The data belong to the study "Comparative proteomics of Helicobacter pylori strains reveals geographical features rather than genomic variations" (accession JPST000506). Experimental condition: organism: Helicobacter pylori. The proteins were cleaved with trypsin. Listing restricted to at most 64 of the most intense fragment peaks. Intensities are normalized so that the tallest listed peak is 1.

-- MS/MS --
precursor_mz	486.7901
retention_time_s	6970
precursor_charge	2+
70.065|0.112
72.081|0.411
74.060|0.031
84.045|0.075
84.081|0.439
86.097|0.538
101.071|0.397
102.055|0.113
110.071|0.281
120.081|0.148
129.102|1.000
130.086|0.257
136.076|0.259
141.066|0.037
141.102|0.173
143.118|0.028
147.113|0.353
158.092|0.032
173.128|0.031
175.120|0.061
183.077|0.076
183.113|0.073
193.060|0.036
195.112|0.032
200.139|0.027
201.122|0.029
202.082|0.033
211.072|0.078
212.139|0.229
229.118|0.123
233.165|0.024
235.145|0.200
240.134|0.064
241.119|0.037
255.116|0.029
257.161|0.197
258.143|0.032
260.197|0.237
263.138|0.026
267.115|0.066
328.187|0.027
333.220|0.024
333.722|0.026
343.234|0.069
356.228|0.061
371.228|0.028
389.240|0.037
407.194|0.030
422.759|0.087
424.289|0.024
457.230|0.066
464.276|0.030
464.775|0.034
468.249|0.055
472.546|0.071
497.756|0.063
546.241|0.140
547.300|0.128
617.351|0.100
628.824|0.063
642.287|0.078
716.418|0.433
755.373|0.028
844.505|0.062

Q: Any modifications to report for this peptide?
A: Yes. To report: carbamidomethylation on the N-terminus.

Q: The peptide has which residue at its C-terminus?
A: K, lysine.

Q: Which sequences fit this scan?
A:
#1 (+57.02)-AKVEVELK (prob. 0.85)

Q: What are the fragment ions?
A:
* 147.113 = y1
* 260.197 = y2
* 389.240 = y3
* 617.351 = y5
* 716.418 = y6
* 844.505 = y7
* 422.759 = y7²⁺
* 257.161 = b2
* 356.228 = b3
* 129.102 = y1-H2O
* 130.086 = y1-NH3
* 371.228 = y3-H2O
* 240.134 = b2-NH3
* 468.249 = b4-NH3
* 101.071 = a1
* 201.122 = int VE-CO
* 229.118 = int VE
* 328.187 = int VEV
* 457.230 = int VEVE
* 72.081 = immonium V
* 84.045 = immonium E-H2O
* 84.081 = immonium K-NH3
* 86.097 = immonium L/I
* 102.055 = immonium E

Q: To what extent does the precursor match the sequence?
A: The m/z calculates to 486.7898, so the error is +0.5 ppm.

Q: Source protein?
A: DUF262 domain-containing protein (EC518_02735, A0A438XUP9, Helicobacter pylori), residues 3 to 10; the same sequence is also encoded elsewhere (other genes: 23).

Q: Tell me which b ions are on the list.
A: b2 and b3.

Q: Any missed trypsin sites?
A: 1, namely after K2.